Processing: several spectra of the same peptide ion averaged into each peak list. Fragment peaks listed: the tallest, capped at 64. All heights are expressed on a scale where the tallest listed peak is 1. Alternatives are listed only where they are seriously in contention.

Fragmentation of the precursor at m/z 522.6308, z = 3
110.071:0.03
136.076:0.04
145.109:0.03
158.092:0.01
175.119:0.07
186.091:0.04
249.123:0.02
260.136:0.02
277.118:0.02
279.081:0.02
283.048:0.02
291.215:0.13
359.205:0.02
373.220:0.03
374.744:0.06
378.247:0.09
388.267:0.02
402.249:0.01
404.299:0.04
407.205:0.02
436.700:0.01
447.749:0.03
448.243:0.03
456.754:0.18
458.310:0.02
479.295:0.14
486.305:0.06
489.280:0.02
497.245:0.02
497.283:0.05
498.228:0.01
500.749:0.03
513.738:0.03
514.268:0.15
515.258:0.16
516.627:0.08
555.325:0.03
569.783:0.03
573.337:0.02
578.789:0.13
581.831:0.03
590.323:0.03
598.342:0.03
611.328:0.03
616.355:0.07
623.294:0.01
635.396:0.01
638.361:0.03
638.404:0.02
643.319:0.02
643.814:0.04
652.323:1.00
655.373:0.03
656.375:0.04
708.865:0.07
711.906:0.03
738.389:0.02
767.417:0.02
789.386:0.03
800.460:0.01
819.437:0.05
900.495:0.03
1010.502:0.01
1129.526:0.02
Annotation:
mz,ion
291.215,y(1) +K(+144.10)
378.247,y(2) +S
479.295,y(3) +T
616.355,y(4) +H
497.283,y(7)^2+ +TYI
260.136,b(1) +(+144.10)-D
373.220,b(2) +I
486.305,b(3) +I
573.337,b(4) +S
598.342,y(4)-18
555.325,b(4)-18
656.375,b(5)-18
819.437,b(6)-18
458.310,a(3)
516.627,parent-18^3+
515.258,TYIH internal
110.071,imm(H)
136.076,imm(Y)
145.109,cleaved tag
Match: (+144.10)-DIISTYIHTSK(+144.10) [0.99]
Molecular formula: C65[13C]6H116N16[15N]2O21
Theoretical neutral mass: 1564.8704 Da
Matched intensity: 31%
Backbone bonds with an ion: 8 of 10

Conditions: This sample is of Plasmodium falciparum origin. Ions fragmented via HCD.